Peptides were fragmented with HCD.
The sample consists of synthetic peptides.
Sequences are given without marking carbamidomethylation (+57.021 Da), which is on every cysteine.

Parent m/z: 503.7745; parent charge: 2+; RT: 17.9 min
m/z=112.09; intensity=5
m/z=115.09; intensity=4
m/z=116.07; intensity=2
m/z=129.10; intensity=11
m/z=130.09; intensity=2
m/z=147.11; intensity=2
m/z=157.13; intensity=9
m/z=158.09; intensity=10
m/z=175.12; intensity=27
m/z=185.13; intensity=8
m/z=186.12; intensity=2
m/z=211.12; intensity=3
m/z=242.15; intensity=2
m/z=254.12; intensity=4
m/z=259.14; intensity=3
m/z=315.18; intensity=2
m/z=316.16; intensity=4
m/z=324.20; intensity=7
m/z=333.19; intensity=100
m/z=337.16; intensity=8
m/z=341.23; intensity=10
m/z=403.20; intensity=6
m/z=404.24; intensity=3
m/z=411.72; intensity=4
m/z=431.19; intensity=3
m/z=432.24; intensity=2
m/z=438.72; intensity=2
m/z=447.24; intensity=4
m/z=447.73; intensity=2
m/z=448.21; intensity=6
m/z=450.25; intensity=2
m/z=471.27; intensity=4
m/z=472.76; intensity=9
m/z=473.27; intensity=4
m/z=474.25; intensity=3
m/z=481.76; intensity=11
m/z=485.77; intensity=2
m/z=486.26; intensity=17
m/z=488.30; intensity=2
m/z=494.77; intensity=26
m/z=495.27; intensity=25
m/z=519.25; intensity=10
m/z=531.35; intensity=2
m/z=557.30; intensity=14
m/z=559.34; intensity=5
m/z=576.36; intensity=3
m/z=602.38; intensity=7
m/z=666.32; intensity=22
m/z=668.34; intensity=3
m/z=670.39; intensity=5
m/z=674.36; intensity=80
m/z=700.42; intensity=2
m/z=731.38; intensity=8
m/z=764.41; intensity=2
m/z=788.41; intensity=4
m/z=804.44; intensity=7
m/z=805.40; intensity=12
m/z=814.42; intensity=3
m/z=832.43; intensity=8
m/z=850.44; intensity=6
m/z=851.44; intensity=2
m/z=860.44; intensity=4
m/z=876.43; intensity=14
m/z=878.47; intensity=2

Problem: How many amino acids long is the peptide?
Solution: Length: 9 residues.

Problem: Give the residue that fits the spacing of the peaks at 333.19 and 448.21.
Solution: The match is aspartate (D): gap 115.02, residue mass 115.03.

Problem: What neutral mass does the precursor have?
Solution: From (m/z − 1.00728) × 2 we get 1005.534 Da.

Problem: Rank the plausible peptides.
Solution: LARFADGTR, probability 0.99

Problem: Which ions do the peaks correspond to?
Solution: imm. R-NH3 at 112.09 | a2 at 157.13 | y1-NH3 at 158.09 | y1 at 175.12 | b2 at 185.13 | y2-NH3 at 259.14 | y3-H2O at 315.18 | y3-NH3 at 316.16 | b3-NH3 at 324.20 | y3 at 333.19 | b3 at 341.23 | y7-NH3^2 at 403.20 | y7^2 at 411.72 | y4-NH3 at 431.19 | y8-NH3^2 at 438.72 | y8^2 at 447.24 | y4 at 448.21 | b4-NH3 at 471.27 | b4 at 488.30 | prec-H2O^2 at 494.77 | prec-NH3^2 at 495.27 | y5 at 519.25 | b5 at 559.34 | y6 at 666.32 | b6 at 674.36 | b7 at 731.38 | a8 at 804.44 | y7-NH3 at 805.40 | b8-H2O at 814.42 | b8 at 832.43 | y8-NH3 at 876.43

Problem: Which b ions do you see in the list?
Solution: b2, b3, b4, b5, b6, b7 and b8.

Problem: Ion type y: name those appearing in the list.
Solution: y1, y3, y4, y5, y6, y7 and y8.

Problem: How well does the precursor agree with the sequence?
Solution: Calculation gives m/z 503.7751, hence an error of -1.1 ppm.